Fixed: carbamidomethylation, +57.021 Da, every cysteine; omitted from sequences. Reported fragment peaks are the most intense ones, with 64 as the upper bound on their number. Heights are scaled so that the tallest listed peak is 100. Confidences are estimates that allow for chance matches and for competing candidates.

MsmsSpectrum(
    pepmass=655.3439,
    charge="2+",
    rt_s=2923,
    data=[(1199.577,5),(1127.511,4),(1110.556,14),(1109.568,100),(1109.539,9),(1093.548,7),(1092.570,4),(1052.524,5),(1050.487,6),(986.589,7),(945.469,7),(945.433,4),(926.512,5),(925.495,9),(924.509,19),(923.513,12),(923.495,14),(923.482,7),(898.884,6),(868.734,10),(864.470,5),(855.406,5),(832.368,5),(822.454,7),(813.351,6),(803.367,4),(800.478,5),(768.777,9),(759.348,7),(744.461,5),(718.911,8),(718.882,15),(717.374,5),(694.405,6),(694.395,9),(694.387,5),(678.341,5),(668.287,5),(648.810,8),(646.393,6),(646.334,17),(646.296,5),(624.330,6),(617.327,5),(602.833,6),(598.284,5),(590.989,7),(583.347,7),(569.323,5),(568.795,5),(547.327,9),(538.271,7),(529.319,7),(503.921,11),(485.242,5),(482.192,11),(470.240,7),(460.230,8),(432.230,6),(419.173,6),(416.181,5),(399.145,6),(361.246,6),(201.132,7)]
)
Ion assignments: 361.246 (y3); 416.181 (int GETQ); 529.319 (y4-H2O); 547.327 (y4); 598.284 (b6-H2O); 646.334 (parent-H2O^2); 694.395 (y5); 822.454 (y6); 923.495 (y7); 1050.487 (b9); 1109.568 (y9)
Suggested sequence: SLGETQFWTIK (very high, 99%)
Mods: none
Calculated mass: 1308.6714 Da
Precursor error: +1.4 ppm
Cleavages seen: 7 of 10
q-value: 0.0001
Organism: Candidatus Lokiarchaeum
Precursor neutral mass: 1308.673 Da
Order taken from the database: S1-L2, G3-E4, I10-K11

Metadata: The specimen is from Candidatus Lokiarchaeum ossiferum. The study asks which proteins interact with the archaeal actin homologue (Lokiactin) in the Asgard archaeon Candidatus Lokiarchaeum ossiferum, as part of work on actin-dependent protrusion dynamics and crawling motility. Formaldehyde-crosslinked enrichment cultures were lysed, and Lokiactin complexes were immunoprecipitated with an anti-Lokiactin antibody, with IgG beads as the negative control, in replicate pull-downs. Sample details: material: formaldehyde-crosslinked cell lysate; treatment: anti-Lokiactin antibody pull-down; extract: immunoprecipitation, on-bead digest. The sample was digested using trypsin. Acquisition instrument: timsTOF HT.